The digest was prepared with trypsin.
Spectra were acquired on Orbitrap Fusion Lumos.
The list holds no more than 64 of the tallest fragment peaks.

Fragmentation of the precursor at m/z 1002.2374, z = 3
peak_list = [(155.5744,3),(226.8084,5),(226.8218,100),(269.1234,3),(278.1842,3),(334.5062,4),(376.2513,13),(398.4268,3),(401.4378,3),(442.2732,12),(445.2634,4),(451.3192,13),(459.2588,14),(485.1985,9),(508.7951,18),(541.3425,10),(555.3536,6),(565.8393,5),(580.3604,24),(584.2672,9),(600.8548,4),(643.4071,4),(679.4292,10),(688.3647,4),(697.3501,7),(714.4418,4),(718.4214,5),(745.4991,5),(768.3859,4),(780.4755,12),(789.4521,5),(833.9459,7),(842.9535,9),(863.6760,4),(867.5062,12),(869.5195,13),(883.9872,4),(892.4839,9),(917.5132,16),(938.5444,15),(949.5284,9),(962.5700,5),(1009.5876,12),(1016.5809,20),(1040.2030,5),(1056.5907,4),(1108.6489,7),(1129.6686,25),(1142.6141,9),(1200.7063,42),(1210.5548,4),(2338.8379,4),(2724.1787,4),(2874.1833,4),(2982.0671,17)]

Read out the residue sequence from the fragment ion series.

The uncharged mass of the precursor at m/z 1002.2374 (3+) is 3003.690 Da.

Reading from the C-terminal end, the y series starts at water plus a proton (19.018):
y1 451.3192: +432.3014 = K(+304.21)
y2 580.3604: +129.0412 = E
y3 679.4292: +99.0688 = V
y4 780.4755: +101.0463 = T
y5 867.5062: +87.0307 = S
y6 938.5444: +71.0382 = A
y7 1009.5876: +71.0432 = A
y8 1108.6489: +99.0613 = V
From the last y ion up to MH+: 1896.05 = an open gap

Start at 1.007 (a proton) and follow the b series from the N-terminus:
b1 442.2732: +441.2659 = H with the terminal +304.21
b2 555.3536: +113.0804 = L/I
b3 718.4214: +163.0678 = Y
b4 789.4521: +71.0307 = A
b5 917.5132: +128.0611 = Q
b6 1016.5809: +99.0677 = V
b7 1129.6686: +113.0877 = L/I
b8 1200.7063: +71.0377 = A

Between the cleavages of b 1200.7063 and y 1108.6489, by the precursor mass: 696.35 = an open gap

Partial sequence: [TMTpro]-HLYAQVLA{696.35}VAASTVEK[TMTpro]. Each L may be isoleucine.

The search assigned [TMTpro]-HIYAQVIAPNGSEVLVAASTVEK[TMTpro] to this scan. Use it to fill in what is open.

Gap 696.35 -> PNGSEVL (696.344)
Total: 3003.689 Da calculated, 3003.690 Da from the precursor.

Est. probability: 0.99
Explained peaks: 269.12 [internal PNG], 278.18 [b2++], 442.27 [b1+], 451.32 [y1+], 459.26 [b5++], 485.20 [internal PNGSE], 508.80 [b6++], 555.35 [b2+], 580.36 [y2+], 584.27 [internal PNGSEV], 600.85 [b8++], 679.43 [y3+], 718.42 [b3+], 780.48 [y4+], 789.45 [b4+], 833.95 [b13-H2O++], 842.95 [b13++], 867.51 [y5+], 892.48 [b14++], 917.51 [b5+], 938.54 [y6+], 1009.59 [y7+], 1016.58 [b6+], 1108.65 [y8+], 1129.67 [b7+], 1200.71 [b8+]